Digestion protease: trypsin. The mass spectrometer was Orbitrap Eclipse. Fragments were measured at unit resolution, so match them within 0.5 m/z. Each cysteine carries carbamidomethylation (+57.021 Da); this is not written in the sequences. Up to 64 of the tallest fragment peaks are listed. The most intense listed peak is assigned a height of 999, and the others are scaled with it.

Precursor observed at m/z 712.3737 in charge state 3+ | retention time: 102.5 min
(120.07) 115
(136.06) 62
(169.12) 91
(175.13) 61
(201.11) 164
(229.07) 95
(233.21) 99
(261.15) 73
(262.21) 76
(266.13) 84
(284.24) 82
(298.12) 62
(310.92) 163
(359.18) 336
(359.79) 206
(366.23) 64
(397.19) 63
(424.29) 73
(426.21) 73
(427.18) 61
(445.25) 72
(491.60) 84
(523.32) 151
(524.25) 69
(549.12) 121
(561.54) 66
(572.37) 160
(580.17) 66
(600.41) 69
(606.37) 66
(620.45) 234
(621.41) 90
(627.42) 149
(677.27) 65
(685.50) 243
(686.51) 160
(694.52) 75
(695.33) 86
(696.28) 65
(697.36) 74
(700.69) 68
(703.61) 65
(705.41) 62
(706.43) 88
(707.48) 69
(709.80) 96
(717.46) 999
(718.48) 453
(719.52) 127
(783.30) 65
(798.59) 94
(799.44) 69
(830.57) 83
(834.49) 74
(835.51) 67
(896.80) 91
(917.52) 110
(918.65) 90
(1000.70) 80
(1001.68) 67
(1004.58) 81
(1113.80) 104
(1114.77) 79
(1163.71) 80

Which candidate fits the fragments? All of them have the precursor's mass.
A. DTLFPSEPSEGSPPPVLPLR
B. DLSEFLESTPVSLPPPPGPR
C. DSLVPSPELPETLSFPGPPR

DLSEFLESTPVSLPPPPGPR, labeled B.

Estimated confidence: 0.99
Interpreted peaks: y7 (717.46) | y7+i (718.48) | y7(2+) (359.18) | y6 (620.45) | a2 (201.11) | y6(2+) (310.92) | y5 (523.32) | F immonium (120.07) | y9 (917.52) | y11 (1113.80) | b13(2+) (709.80) | b2 (229.07) | y6+i (621.41) | precursor-18(3+) (706.43) | y8 (830.57) | b9-18 (1004.58) | y11+i (1114.77) | y5(2+) (262.21) | b7 (834.49) | y4 (426.21) | b4 (445.25) | y5+i (524.25) | b3-18 (298.12) | b6 (705.41) | y1 (175.13)